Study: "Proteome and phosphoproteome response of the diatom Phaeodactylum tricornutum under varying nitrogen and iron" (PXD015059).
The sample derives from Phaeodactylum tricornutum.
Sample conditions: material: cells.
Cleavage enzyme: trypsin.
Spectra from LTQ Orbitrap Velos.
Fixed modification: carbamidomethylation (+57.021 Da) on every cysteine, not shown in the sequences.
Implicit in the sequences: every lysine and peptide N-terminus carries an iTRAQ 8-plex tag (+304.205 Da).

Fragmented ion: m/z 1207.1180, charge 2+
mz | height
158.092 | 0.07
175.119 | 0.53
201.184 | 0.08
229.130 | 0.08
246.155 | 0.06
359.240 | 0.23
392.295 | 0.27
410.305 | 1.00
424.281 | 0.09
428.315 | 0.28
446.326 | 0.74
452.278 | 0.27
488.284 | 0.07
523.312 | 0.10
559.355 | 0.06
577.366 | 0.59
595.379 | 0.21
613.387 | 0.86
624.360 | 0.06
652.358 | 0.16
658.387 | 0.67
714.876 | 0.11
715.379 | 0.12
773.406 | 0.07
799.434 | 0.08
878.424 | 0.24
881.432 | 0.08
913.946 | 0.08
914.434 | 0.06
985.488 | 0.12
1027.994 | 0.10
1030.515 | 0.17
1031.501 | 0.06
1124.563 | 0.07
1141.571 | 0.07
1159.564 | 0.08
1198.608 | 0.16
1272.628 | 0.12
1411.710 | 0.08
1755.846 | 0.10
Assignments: y1 at 175.12, y2 at 246.16, y3 at 359.24, y4 at 488.28, y6 at 658.39, y7 at 773.41, y10 at 1030.52, y11 at 1159.56, y12 at 1272.63, y13++ at 714.88, y16++ at 881.43, b1 at 452.28, b2 at 523.31, b3 at 652.36, b4 at 799.43, b6 at 985.49, b13 at 1755.85, b13++ at 878.42, b14++ at 913.95, b16++ at 1027.99, y1-NH3 at 158.09, y2-NH3 at 229.13, y13-NH3 at 1411.71, b7-NH3 at 1124.56, a1 at 424.28, a3 at 624.36, precursor-NH3++ at 1198.61, y13++ 13C at 715.38
Peptide candidates:
* FAEFADRIEAGEDAVEIAR (firm, 99%)
Modifications: only the fixed ones
Calculated monoisotopic mass: 2412.2228 Da
Intensity explained: 49%
Cleavages seen: 15 of 18
Precursor neutral mass: 2412.221 Da
Order not shown by the fragments: A5-D6, A10-E12